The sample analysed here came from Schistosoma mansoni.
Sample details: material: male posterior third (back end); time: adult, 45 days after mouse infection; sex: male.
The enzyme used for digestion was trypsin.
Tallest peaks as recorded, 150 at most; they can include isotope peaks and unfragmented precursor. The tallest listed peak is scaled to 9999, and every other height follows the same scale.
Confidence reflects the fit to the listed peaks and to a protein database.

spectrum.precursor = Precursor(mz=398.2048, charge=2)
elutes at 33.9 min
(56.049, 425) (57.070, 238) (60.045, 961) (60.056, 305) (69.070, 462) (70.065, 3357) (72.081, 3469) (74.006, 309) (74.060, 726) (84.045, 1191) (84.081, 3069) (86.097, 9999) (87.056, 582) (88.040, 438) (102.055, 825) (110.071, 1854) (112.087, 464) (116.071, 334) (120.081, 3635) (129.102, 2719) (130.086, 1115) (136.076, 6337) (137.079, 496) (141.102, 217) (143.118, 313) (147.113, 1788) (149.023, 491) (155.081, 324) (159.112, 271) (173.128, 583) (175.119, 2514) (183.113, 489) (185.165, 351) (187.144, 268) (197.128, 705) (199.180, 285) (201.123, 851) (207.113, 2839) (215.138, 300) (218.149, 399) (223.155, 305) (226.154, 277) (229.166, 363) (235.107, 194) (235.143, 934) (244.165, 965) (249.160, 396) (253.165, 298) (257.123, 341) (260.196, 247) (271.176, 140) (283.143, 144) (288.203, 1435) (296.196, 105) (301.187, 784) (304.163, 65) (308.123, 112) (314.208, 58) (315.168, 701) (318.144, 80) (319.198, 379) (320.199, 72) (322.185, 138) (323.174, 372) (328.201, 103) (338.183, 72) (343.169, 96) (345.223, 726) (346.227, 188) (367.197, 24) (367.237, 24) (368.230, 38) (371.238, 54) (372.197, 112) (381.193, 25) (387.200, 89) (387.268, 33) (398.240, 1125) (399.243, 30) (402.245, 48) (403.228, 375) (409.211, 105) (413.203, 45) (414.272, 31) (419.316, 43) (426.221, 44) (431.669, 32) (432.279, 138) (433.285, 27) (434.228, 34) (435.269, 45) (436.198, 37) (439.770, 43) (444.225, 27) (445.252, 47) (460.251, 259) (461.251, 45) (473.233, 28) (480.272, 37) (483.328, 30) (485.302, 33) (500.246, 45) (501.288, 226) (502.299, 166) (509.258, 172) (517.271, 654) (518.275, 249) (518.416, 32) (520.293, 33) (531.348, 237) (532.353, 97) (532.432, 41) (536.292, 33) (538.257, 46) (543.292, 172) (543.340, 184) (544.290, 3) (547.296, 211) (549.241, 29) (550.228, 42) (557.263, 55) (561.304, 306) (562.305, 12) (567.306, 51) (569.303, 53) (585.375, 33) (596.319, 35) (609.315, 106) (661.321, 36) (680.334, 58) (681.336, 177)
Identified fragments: 136.08 Imm-Y, 120.08 Imm-F, 70.07 Imm-P, 84.08 Imm-K-NH3, 207.11 a2, 129.10 y1-H2O, 147.11 y1, 130.09 y1-NH3, 244.17 y2, 60.05 a1, 301.19 y3, 137.08 Imm-Y iso1, 561.30 y5, 226.15 y2-H2O, 235.11 b2, 318.14 internal YPG, 562.31 y5 iso1
Peptide matches:
1. SFYPGPK (probable)
Modifications: none; Molecular formula: C39H54N8O10; Calculated mass: 794.3963 Da; Mass error: -1.6 ppm; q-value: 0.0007; Precursor neutral mass: 794.395 Da